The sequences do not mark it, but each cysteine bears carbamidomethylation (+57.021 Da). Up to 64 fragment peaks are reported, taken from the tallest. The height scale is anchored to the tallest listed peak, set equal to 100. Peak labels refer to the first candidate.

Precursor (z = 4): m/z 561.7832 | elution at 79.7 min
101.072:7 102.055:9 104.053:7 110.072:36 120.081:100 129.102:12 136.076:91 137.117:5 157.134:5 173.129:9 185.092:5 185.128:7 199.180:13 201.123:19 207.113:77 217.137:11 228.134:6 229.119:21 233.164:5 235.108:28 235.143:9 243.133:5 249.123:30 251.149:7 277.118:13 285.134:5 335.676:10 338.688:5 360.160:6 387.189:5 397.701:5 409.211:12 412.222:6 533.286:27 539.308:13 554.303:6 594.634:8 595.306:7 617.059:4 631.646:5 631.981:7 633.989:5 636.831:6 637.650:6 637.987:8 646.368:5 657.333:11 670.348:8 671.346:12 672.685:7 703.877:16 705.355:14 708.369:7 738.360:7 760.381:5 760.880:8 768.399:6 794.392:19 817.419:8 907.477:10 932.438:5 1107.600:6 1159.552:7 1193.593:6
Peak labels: 533.286 y(5); 670.348 y(6); 335.676 y(6)^2+; 817.419 y(7); 409.211 y(7)^2+; 932.438 y(8); 1159.552 y(10); 387.189 y(10)^3+; 636.831 y(11)^2+; 705.355 y(12)^2+; 594.634 y(15)^3+; 637.650 y(16)^3+; 235.108 b(2); 760.381 y(13)-H2O^2+; 760.880 y(13)-NH3^2+; 207.113 a(2); 201.123 internal VE-CO; 228.134 internal LN; 229.119 internal VE; 251.149 internal HL; 285.134 internal FH; 360.160 internal VEM; 101.072 Imm-Q; 102.055 Imm-E; 104.053 Imm-M; 110.072 Imm-H; 120.081 Imm-F; 136.076 Imm-Y; 637.987 y(16)^3+ 13C
Assignment: AYVEMLQHLNLDFHGAVMR
ID confidence: almost certain
Precursor mass error: +2.6 ppm; Matched intensity: 65%; Protein's organism: Homo sapiens

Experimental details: The sample under study is from Homo sapiens. Experimental condition: extract: whole proteome; method: triplex SILAC (light/medium/heavy), basic reversed-phase fractionation, Q Exactive; silac mix: light DMSO, medium lenalidomide 1 uM, heavy lenalidomide 10 uM; fraction: 05. enzyme=trypsin. Spectra were acquired by HCD fragmentation.